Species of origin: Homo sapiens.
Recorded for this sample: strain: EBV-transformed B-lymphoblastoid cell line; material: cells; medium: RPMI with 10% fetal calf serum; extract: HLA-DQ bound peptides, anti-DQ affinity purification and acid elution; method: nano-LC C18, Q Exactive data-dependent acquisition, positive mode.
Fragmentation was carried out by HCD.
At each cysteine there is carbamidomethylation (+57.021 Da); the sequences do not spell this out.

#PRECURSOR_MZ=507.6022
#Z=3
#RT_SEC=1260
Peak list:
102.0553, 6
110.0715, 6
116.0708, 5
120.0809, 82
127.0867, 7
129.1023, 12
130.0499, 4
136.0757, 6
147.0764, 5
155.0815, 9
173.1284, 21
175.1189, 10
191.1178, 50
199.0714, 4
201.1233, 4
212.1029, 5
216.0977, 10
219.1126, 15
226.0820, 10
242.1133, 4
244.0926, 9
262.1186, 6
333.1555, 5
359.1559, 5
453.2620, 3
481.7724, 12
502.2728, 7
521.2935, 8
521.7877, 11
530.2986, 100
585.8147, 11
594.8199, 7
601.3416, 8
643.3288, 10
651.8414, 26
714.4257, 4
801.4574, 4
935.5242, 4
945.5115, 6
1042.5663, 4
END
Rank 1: AFNEPGSSLVSRTR
Chance of being right: 0.90
Theoretical neutral mass: 1519.7743 Da; Error: +6.9 ppm; Backbone bonds with an ion: 6 of 13; Observed mass: 1519.785 Da; Order taken from the database: A1-F2, S7-T13
Assigned peaks: 102.0553 [imm E] | 120.0809 [imm F] | 127.0867 [int. PG-CO] | 155.0815 [int. PG] | 173.1284 [int. SL-CO] | 175.1189 [y1] | 191.1178 [a2] | 201.1233 [int. SL] | 216.0977 [int. NE-CO] | 219.1126 [b2] | 226.0820 [int. NE-H2O] | 242.1133 [int. PGS] | 244.0926 [int. NE] | 262.1186 [int. FN] | 333.1555 [b3] | 453.2620 [y8^2+] | 481.7724 [y9^2+] | 502.2728 [y4-NH3] | 521.2935 [y10-H2O^2+] | 521.7877 [y10-NH3^2+] | 530.2986 [y10^2+] | 585.8147 [y11-H2O^2+] | 594.8199 [y11^2+] | 601.3416 [y5-NH3] | 643.3288 [y12-NH3^2+] | 651.8414 [y12^2+] | 714.4257 [y6-NH3] | 801.4574 [y7-NH3] | 945.5115 [y9-NH3] | 1042.5663 [y10-NH3]